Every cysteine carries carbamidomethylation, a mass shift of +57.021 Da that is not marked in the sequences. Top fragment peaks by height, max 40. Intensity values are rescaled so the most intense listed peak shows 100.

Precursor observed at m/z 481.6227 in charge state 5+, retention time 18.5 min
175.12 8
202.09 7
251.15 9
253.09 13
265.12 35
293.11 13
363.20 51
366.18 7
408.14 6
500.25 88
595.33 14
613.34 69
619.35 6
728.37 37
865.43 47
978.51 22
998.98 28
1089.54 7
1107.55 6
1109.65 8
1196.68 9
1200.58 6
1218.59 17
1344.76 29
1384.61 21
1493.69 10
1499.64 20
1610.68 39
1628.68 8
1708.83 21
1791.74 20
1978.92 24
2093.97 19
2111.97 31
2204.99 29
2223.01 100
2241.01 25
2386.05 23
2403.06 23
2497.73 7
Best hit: YEDCKSKEEQELHDIHSTR [high]
Mods: only the fixed ones
Chemical formula: C99H154N30O38S
Error: +0.4 ppm
Backbone bonds with an ion: 13 of 18
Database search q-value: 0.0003
Precursor neutral mass: 2403.077 Da
Ions assigned: 175.12: y1, 253.09: int HD, 265.12: a2, 293.11: b2, 363.20: y3, 366.18: int LHD, 408.14: b3, 500.25: y4, 595.33: y5-H2O, 613.34: y5, 728.37: y6, 865.43: y7, 978.51: y8, 998.98: y16^2, 1089.54: y9-H2O, 1107.55: y9, 1218.59: y10-NH3, 1493.69: y12, 1708.83: y14, 1791.74: b14, 1978.92: y16-H2O, 2093.97: y17-H2O, 2111.97: y17, 2223.01: y18-H2O, 2241.01: y18

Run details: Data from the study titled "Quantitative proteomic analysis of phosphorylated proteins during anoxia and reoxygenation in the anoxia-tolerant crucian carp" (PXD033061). The sample was obtained from Carassius carassius. Experimental condition: material: brain; extract: phosphopeptides (TiO2 enrichment). Proteins were proteolysed with trypsin. Run on Q Exactive.